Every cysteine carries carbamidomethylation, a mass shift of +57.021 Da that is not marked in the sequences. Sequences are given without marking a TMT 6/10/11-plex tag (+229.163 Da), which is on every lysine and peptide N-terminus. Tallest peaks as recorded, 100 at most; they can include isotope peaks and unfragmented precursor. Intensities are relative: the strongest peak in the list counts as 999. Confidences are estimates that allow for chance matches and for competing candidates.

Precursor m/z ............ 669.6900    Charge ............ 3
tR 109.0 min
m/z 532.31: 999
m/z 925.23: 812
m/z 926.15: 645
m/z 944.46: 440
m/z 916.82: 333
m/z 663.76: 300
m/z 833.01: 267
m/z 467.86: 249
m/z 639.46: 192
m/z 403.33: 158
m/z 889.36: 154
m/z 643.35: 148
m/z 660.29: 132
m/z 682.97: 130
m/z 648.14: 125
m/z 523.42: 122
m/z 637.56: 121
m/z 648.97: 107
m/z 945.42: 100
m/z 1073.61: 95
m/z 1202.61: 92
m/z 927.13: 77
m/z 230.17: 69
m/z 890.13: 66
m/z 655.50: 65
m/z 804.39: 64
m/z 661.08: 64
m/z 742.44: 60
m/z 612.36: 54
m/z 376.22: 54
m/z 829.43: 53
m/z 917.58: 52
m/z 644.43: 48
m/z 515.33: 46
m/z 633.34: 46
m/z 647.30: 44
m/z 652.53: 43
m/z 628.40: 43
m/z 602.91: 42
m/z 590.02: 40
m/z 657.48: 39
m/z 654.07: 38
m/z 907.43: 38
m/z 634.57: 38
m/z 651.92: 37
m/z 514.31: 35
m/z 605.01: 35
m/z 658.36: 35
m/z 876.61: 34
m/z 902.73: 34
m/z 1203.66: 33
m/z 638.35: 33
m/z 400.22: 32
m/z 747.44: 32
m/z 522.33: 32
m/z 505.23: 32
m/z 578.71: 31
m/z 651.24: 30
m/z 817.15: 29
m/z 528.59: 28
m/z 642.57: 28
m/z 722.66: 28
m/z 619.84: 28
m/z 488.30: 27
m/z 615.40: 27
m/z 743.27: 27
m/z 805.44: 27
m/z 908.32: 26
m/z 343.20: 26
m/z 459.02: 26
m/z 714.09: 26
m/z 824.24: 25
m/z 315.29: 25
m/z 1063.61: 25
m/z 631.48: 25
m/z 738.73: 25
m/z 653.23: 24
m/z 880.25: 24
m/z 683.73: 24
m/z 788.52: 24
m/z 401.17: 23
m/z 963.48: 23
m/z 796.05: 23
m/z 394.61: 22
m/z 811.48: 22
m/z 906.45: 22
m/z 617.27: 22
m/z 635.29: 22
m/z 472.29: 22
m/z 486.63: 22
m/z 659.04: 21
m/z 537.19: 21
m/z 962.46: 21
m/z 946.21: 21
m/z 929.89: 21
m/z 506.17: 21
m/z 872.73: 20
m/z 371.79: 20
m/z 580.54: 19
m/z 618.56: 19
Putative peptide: LGNEVSDEECLKR
Posterior probability: 0.99
Next best: none in contention
Modifications: only the fixed ones | Formula: C78[13C]8H145N21[15N]2O29S | Explained intensity: 45% | Observed mass: 2006.048 Da | Cleavage: one end was not made by the enzyme
Fragment assignments: 315.29 a(1), 343.20 b(1), 400.22 b(2), 403.33 y(4)++, 467.86 y(5)++, 523.42 y(6)-H2O++, 532.31 y(2) or y(6)++, 643.35 b(4), 644.43 b(4) M+1, 663.76 precursor-H2O+++, 682.97 y(9)++, 742.44 b(5), 743.27 b(5) M+1, 829.43 b(6), 833.01 y(12)++, 916.82 b(12)++, 944.46 b(7), 945.42 b(7) M+1, 1063.61 y(6), 1073.61 b(8), 1202.61 b(9), 1203.66 b(9) M+1

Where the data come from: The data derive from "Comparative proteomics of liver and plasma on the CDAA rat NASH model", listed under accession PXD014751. Source organism: Rattus norvegicus. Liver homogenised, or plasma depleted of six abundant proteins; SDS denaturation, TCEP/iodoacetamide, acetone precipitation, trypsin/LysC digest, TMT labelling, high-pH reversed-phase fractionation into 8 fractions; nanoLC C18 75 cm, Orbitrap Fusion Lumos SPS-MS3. Recorded for this sample: strain: Han Wistar (RjHan:WI); time: 12 weeks on diet; diet: CDAA and CSAA animals mixed in one TMT plex. For digestion, trypsin was used. The instrument in this experiment was Orbitrap Fusion Lumos; ions were fragmented by CID. Fragment tolerance: 0.5 m/z.